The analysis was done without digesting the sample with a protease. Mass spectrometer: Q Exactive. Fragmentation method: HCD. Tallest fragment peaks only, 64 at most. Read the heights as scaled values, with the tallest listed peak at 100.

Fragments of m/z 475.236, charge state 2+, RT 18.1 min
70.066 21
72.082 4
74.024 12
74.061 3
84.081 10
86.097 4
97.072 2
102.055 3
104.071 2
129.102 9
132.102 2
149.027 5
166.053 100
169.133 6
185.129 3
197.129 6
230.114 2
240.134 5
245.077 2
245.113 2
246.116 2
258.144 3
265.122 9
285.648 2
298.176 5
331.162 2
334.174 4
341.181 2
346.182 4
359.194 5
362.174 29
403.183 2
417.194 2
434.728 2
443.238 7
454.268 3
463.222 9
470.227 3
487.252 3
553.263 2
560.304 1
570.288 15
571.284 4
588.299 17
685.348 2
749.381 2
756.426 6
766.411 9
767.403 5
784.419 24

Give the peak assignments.
166.053: y1 +M[+15.9949]; 265.122: y2 +V; 362.174: y3 +P; 463.222: y4 +T; 258.144: b2 +KE; 359.194: b3 +T; 487.252: b4 +Q; 588.299: b5 +T; 685.348: b6 +P; 784.419: b7 +V; 298.176: y3-CH4SO; 240.134: b2-H2O; 341.181: b3-H2O; 470.227: b4-NH3; 570.288: b5-H2O; 285.648: b5-H2O++; 334.174: b6-H2O++; 766.411: b7-H2O; 560.304: a5; 756.426: a7; 443.238: parent-CH4SO++; 169.133: internal PV-CO; 197.129: internal PV; 230.114: internal TQ; 331.162: internal TQT; 70.066: immonium P; 72.082: immonium V; 74.061: immonium T; 84.081: immonium K-NH3; 102.055: immonium E

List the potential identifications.
KETQTPVM[+15.9949] [99%]

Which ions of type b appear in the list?
b2, b3, b4, b5, b6 and b7.

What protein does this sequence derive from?
Cytoplasmic dynein 1 intermediate chain 2 (DYNC1I2, Q13409), residues 158 to 165.

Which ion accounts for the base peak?
m/z 166.053 represents y1, namely the last residue (M), charge 1+.

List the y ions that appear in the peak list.
y1, y2, y3 and y4.